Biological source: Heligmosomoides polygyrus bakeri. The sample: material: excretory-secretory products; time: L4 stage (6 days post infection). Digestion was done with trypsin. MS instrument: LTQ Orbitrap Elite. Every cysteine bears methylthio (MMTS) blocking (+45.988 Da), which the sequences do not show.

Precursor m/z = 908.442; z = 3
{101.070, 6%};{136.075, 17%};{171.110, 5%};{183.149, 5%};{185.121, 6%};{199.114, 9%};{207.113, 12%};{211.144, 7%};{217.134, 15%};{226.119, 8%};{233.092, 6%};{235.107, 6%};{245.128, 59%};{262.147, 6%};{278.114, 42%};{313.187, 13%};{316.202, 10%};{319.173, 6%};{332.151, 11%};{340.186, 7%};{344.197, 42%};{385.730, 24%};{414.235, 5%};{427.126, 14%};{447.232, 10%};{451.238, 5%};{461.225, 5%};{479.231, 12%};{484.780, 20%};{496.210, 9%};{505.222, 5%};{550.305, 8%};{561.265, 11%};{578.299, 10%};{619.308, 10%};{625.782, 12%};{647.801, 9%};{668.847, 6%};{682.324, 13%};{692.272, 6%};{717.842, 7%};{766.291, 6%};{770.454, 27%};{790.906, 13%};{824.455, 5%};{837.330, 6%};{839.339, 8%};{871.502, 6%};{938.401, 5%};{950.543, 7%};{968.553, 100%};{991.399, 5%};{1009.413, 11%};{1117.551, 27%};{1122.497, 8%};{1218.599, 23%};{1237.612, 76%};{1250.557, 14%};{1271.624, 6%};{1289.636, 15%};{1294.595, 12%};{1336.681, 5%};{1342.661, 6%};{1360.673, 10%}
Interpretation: YNCPLEATAIQIAATCPTPLIQSGR
Chance of being right: 99%
PTMs: only the fixed ones
Elemental formula: C116H191N31O36S4
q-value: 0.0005
Order not fixed by the main ion series: Y1-N2, C3-E6, T8-A9, P19-I21, S23-R25
Matched peaks: 101.070 -> immonium Q | 136.075 -> immonium Y | 183.149 -> int. PL-28 | 211.144 -> int. PL | 278.114 -> b2 | 313.187 -> int. AIQ | 319.173 -> y3 | 340.186 -> int. PLE | 385.730 -> y7(2+) | 414.235 -> int. TAIQ | 447.232 -> y4 | 484.780 -> y9(2+) | 766.291 -> b6 | 770.454 -> y7 | 837.330 -> b7 | 871.502 -> y8 | 950.543 -> y9-18 | 968.553 -> y9 | 991.399 -> b9-18 | 1009.413 -> b9 | 1117.551 -> y10 | 1122.497 -> b10 | 1218.599 -> y11 | 1250.557 -> b11 | 1271.624 -> y12-18 | 1289.636 -> y12 | 1342.661 -> y13-18 | 1360.673 -> y13